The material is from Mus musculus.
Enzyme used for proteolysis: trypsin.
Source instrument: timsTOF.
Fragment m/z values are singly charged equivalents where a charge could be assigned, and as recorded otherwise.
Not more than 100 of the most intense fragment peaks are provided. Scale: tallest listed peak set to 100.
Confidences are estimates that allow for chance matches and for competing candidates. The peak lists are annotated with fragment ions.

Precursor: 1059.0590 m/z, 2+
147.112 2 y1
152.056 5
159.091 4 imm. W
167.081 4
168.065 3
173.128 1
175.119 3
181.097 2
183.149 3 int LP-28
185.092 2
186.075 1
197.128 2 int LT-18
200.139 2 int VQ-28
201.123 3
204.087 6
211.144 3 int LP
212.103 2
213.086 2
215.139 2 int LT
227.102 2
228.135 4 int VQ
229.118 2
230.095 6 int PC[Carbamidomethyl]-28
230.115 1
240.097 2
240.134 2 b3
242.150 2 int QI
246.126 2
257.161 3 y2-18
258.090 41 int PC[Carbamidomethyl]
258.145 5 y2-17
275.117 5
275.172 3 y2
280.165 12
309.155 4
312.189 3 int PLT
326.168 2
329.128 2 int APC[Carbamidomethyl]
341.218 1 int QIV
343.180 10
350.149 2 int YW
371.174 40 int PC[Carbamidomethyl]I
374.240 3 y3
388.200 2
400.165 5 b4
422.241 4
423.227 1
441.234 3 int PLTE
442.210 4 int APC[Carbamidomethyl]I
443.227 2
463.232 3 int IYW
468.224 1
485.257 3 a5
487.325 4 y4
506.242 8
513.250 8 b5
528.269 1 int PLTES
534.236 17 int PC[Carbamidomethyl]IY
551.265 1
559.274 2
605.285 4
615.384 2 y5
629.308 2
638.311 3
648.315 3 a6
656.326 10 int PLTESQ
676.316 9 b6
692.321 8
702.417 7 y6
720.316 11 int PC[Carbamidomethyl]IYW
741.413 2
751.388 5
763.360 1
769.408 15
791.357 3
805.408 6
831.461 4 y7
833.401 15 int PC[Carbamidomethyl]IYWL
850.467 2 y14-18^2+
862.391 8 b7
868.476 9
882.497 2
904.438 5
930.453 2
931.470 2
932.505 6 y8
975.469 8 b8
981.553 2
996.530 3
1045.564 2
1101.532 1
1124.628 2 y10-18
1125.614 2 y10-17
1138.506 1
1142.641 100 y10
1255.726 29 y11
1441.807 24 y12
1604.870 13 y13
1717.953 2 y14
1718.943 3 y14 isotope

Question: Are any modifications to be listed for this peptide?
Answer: Yes, the peptide carries carbamidomethylation on C4.

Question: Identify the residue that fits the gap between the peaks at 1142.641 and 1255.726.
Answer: It works out to 113.085, which fits leucine or isoleucine (L/I) (residue mass 113.084).

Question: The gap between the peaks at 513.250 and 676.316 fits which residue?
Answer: Observed difference: 163.066. Matching residue: tyrosine (Y). Residue mass: 163.063.

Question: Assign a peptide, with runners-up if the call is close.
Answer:
#1 AAPC[Carbamidomethyl]IYWLPLTESQIVQK - almost certain